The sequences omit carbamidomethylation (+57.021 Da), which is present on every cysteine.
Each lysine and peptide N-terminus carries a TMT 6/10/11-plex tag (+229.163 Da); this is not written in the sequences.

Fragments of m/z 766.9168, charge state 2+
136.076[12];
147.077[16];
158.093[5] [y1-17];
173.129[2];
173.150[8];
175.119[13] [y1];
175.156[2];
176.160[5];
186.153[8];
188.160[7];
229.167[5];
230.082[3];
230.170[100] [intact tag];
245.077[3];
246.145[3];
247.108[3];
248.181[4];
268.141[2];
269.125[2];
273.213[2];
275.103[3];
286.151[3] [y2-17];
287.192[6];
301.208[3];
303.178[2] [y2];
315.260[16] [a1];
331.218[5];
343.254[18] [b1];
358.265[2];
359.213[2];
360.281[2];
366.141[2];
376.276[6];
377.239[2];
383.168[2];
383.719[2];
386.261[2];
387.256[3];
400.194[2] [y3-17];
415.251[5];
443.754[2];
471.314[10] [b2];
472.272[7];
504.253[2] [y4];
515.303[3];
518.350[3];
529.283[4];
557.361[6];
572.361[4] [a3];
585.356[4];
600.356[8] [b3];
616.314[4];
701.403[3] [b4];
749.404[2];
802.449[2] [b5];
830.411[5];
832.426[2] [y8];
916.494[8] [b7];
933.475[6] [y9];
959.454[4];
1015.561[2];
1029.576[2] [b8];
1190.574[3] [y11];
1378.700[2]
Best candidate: IQETTGGLSNQR
Est. probability: 0.99
Molecular formula: C60[13C]4H110N19[15N]O23
Theoretical neutral mass: 1531.8157 Da
Precursor error: +2.2 ppm
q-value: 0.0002
Order not fixed by the main ion series: S9-N10

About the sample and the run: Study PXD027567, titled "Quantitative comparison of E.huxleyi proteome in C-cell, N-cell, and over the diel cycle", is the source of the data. Taxon: Emiliania huxleyi. The proteins had been digested by trypsin. MS instrument: Q Exactive HF | fragmentation: HCD.